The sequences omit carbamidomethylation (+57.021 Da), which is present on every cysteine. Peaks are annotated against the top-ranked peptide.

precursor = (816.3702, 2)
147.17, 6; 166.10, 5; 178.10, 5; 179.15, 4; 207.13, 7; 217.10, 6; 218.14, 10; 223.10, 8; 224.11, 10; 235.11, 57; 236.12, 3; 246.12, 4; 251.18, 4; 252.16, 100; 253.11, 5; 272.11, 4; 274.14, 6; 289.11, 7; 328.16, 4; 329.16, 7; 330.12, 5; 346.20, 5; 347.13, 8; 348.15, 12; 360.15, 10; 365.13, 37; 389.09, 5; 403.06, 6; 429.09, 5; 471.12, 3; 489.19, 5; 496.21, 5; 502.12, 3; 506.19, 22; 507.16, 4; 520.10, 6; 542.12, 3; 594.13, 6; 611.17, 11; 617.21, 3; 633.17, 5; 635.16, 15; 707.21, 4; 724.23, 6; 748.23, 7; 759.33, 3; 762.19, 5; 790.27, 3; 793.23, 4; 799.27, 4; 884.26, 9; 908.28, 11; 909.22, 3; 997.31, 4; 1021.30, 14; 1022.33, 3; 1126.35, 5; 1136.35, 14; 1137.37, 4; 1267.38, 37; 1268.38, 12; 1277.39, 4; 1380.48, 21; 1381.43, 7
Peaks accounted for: 218.14 is y2, 346.20 is y3, 506.19 is y4, 635.16 is y5, 748.23 is y6, 908.28 is y7, 1021.30 is y8, 1136.35 is y9, 1267.38 is y10, 1380.48 is y11, 759.33 is y12 2+, 252.16 is b2, 365.13 is b3, 496.21 is b4, 611.17 is b5, 724.23 is b6, 884.26 is b7, 997.31 is b8, 1126.35 is b9, 328.16 is y3-H2O, 329.16 is y3-NH3, 489.19 is y4-NH3, 617.21 is y5-H2O, 235.11 is b2-NH3, 347.13 is b3-H2O, 348.15 is b3-NH3, 594.13 is b5-NH3, 707.21 is b6-NH3, 224.11 is a2, 507.16 is y4 M+1, 909.22 is y7 M+1, 1022.33 is y8 M+1, 1137.37 is y9 M+1, 1381.43 is y11 M+1
Proposed peptides:
1. NHIMDLCIECQAK - secure, 99%
Modified residues: only the fixed ones; Chemical formula: C66H110N20O22S3; Theoretical neutral mass: 1630.7266 Da; Precursor mass error: -0.4 ppm; Intensity explained: 75%; Order taken from the database: A12-K13

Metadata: The sample was sourced from Plasmodium berghei anka. Conditions of this sample: strain: ANKA; extract: anti-HA co-immunoprecipitation. Fragments were measured at unit resolution, so match them within 0.5 m/z.